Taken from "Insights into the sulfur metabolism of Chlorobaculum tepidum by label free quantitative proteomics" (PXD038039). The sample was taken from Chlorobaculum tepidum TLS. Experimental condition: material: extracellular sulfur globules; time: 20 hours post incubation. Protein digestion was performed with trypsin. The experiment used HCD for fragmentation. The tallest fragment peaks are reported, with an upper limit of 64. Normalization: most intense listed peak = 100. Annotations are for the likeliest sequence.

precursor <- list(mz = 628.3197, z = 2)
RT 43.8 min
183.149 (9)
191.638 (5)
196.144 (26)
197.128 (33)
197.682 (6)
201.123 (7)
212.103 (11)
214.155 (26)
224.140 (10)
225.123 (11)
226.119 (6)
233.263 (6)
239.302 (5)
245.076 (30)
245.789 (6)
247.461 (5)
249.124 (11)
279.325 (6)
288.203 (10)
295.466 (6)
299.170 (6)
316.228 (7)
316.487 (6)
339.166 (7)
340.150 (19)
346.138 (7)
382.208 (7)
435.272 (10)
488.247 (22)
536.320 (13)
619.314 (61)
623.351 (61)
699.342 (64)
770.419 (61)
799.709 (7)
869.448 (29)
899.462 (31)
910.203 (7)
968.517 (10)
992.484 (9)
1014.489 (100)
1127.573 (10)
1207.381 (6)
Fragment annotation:
* 288.203 = y2+ +IR
* 435.272 = y3+ +F
* 536.320 = y4+ +T
* 623.351 = y5+ +S
* 770.419 = y6+ +F
* 899.462 = y7+ +E
* 1014.489 = y8+ +D
* 1127.573 = y9+ +L
* 224.140 = b2-H2O+
* 225.123 = b2-NH3+
* 339.166 = b3-H2O+
* 340.150 = b3-NH3+
* 214.155 = a2+
* 619.314 = parent-H2O++
* 245.076 = int(DE)
* 249.124 = int(TF)
Putative peptide: QLDEFSTFIR
Chance of being right: 0.99
Mods: none | Formula: C57H86N14O18 | Theoretical neutral mass: 1254.6245 Da | Mass error: +0.3 ppm | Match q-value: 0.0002 | Measured neutral mass: 1254.625 Da